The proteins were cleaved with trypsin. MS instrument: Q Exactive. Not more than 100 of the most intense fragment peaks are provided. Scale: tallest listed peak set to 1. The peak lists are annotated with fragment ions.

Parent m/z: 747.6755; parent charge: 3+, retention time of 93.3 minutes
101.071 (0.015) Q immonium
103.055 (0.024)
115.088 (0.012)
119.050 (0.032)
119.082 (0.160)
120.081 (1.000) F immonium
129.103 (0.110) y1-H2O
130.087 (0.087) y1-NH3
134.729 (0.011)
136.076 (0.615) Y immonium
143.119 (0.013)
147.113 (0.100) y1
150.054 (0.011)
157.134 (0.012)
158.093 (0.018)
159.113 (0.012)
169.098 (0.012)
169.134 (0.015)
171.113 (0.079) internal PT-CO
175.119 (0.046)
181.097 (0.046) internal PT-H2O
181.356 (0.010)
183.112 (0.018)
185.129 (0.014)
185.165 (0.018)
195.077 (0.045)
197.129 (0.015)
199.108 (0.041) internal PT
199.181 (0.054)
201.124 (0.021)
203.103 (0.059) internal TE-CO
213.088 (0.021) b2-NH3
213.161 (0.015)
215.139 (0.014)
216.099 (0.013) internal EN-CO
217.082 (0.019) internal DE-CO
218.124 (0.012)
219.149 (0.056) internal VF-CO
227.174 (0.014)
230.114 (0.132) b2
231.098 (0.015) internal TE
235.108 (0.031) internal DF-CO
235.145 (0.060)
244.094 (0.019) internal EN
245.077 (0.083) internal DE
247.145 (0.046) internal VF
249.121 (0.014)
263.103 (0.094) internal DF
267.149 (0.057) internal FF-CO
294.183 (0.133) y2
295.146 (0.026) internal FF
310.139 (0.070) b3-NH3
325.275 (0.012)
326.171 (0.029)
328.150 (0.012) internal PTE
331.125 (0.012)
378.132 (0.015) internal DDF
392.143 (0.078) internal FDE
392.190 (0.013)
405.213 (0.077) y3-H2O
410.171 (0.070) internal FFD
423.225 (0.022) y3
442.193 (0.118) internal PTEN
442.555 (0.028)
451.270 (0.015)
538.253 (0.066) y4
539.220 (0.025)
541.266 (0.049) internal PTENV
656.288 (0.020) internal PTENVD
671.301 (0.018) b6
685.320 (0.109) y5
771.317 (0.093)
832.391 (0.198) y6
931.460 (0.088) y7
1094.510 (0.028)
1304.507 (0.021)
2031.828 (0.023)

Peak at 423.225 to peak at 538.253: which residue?
The difference is 115.028, which corresponds to aspartate (D), residue mass 115.027.

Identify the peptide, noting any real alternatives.
TQPTENVDDFYVFFDEFK
Match probability: 0.99

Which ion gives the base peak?
At m/z 120.081: F immonium, corresponding to the immonium ion of phenylalanine.

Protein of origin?
Flagellar filament outer layer protein FlaA (HMPREF9195_00014, A0AA87NNU0, Treponema medium), residues 197 to 214.